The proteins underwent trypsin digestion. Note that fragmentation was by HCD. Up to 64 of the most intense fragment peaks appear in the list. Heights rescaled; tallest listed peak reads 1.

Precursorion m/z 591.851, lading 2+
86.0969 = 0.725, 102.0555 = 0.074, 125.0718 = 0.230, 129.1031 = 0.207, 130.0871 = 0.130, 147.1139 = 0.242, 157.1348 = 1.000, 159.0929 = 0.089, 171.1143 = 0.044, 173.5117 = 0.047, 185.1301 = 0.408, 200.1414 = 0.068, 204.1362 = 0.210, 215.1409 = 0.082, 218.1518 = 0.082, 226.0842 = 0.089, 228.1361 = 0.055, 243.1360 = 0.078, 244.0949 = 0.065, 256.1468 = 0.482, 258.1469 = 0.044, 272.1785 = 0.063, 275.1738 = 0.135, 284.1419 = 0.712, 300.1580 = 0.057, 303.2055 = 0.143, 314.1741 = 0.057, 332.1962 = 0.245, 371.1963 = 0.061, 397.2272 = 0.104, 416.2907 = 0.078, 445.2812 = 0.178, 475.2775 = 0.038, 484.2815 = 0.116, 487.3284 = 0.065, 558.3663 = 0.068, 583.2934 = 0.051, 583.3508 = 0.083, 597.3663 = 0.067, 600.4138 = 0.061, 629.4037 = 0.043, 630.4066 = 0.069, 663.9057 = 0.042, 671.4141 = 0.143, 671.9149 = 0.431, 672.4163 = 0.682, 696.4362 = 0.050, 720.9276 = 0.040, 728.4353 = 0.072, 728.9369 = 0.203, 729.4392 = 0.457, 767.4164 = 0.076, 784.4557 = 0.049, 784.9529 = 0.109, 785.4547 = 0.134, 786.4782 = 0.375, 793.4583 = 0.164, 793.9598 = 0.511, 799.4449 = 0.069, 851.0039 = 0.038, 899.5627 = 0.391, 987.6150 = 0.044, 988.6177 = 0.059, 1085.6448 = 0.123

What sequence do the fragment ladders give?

From precursor m/z 591.851 and charge 2+, the neutral mass comes to 1181.687 Da.

y series, reading in from the C-terminus, initial value water plus a proton (19.018):
y1 147.1139: +128.0961 = K
y2 204.1362: +57.0223 = G
y3 303.2055: +99.0693 = V
y4 416.2907: +113.0852 = L/I
y5 487.3284: +71.0377 = A
y6 600.4138: +113.0854 = L/I
y 786.4782: +186.0644 = a gap that fits W, or A + D, or E + G (order open)
y 899.5627: +113.0845 = L/I
y 1085.6448: +186.0821 = W
Gap from the last y ion to MH+: 97.05 = P

From a start of one proton (1.007), the b ions read from the N-terminal end:
b2 284.1419: +283.1346 = a gap that fits P + W (order open)
b3 397.2272: +113.0853 = L/I
b 583.2934: +186.0662 = a gap that fits W, or A + D, or E + G (order open)
b 767.4164: +184.1230 = a gap that fits A + L/I (order open)

Partial sequence: PWL<gap 186.0662>LALVGK. L = Leu or Ile.

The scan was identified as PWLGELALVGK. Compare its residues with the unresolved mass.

Gap 186.0662 -> GE (186.064)
The peptide's calculated mass is 1181.681 Da.

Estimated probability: 99%
Matched peaks:
- imm. L/I, 86.0969
- imm. E, 102.0555
- y1-H2O+, 129.1031
- y1-NH3+, 130.0871
- y1+, 147.1139
- internal-LA-CO, 157.1348
- imm. W, 159.0929
- internal-LG, 171.1143
- internal-LA, 185.1301
- y2+, 204.1362
- internal-EL-CO, 215.1409
- internal-EL, 243.1360
- a2+, 256.1468
- b2+, 284.1419
- internal-LGE, 300.1580
- y3+, 303.2055
- internal-ELA, 314.1741
- internal-GELA, 371.1963
- b3+, 397.2272
- y4+, 416.2907
- y5+, 487.3284
- b5+, 583.2934
- y6+, 600.4138
- b7+, 767.4164
- y8+, 786.4782
- y9+, 899.5627
- y10+, 1085.6448